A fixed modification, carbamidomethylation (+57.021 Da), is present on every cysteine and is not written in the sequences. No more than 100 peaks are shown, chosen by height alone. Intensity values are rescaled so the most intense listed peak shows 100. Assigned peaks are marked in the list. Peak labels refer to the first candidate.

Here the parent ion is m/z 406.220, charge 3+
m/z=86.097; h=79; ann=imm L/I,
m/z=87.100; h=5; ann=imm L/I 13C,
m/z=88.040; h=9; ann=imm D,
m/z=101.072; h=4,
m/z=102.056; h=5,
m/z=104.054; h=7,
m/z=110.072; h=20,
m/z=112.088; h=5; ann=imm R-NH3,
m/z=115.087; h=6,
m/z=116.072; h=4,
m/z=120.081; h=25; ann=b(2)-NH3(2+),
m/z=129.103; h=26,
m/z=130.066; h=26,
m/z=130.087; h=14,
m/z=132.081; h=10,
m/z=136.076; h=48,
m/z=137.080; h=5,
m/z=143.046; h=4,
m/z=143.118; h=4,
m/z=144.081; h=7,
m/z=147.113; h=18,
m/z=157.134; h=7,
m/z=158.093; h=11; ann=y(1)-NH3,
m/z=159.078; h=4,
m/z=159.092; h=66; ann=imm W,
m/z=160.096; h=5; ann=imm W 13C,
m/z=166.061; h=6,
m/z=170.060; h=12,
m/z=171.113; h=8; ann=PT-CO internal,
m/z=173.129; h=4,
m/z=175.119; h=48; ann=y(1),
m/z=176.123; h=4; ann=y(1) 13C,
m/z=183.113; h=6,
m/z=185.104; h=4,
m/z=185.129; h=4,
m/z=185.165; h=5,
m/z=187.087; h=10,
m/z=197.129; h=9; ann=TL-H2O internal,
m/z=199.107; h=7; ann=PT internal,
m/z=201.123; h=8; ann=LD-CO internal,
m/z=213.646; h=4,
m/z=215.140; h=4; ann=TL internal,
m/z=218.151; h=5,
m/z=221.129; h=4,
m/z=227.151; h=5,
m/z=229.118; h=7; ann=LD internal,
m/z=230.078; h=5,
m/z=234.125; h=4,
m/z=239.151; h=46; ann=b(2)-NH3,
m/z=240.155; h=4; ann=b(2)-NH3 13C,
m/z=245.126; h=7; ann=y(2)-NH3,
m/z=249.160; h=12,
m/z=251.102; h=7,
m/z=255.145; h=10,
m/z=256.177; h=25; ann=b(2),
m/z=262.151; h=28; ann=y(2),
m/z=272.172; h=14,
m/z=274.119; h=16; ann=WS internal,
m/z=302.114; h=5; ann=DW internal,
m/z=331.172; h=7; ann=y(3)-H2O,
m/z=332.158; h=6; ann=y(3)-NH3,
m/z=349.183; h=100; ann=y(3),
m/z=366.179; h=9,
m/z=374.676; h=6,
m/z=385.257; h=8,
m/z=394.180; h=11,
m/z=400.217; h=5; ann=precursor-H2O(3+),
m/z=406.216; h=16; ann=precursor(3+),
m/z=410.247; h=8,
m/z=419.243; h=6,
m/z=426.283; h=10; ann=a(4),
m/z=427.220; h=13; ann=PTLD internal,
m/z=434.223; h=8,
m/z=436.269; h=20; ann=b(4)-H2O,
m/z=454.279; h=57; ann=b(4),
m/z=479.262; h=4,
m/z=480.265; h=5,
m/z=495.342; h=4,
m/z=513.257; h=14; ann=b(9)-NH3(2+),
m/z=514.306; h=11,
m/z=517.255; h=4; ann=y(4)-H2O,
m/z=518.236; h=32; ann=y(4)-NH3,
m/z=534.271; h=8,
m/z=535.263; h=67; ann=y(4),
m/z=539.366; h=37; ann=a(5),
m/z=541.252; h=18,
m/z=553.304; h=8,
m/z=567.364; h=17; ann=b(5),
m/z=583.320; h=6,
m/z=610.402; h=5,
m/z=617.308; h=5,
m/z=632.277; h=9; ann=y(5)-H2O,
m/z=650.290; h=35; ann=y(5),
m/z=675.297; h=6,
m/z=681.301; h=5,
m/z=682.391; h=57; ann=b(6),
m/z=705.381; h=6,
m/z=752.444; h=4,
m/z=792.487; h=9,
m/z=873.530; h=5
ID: VRPTLDWSSR, 0.99
Monoisotopic mass: 1215.6360 Da
Explained intensity: 65%
Cleavages seen: 7 of 9
Organism: Sordaria macrospora
Measured neutral mass: 1215.638 Da
Residues the ladder does not order: V1-R2, P3-T4

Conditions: The sample derives from Sordaria macrospora. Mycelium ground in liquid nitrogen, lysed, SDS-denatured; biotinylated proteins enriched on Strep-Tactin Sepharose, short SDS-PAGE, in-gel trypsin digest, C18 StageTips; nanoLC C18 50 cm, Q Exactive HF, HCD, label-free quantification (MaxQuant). The sample: material: mycelium; medium: Sordaria Westergaard's medium with 50 nM biotin and 40 mg/L arginine; time: 4 days growth; treatment: biotin boost 10 µM, 30 min; extract: biotin affinity purification (Strep-Tactin). Digestion: trypsin. The spectra were recorded on Q Exactive HF. Processing: isotope clusters collapsed and converted to charge 1; other peaks left as measured.